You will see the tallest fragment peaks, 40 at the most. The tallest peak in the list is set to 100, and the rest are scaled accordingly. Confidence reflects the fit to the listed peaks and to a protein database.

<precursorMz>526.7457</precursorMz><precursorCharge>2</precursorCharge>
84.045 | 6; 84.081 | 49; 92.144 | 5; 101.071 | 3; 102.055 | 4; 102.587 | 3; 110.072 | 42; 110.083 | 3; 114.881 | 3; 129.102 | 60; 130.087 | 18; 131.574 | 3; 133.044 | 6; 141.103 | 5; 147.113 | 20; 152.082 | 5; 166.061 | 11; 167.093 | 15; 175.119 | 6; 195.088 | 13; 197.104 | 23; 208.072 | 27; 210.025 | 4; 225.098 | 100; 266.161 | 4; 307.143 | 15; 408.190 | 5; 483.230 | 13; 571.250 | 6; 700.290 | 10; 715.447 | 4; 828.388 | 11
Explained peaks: y1 147.113 | y2 307.143 | y3 408.190 | y4 571.250 | y5 700.290 | y6 828.388 | y7^2+ 483.230 | b2 225.098 | y1-H2O 129.102 | y1-NH3 130.087 | a2 197.104 | int(HK) 266.161 | Imm-E-H2O 84.045 | Imm-K-NH3 84.081 | Imm-E 102.055 | Imm-H 110.072 | Imm-C(cam) 133.044
Call: SHKEYTC(cam)K 0.99
Elemental formula: C44H69N13O15S | Calculated monoisotopic mass: 1051.4757 Da | Cleavages seen: 7 of 7 | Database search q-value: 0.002 | Neutral mass: 1051.477 Da | Residues the ladder does not order: none

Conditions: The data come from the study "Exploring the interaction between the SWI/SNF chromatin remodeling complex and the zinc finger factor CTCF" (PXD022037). The sample material stems from Homo sapiens. Conditions of this sample: strain: WiT49; material: cell lysate immunoprecipitate; genotype: CTCF overexpression; treatment: anti-CTCF immunoprecipitation; lysate pretreatment: none. Cleavage enzyme: trypsin. Spectra were recorded on Q Exactive HF using HCD fragmentation.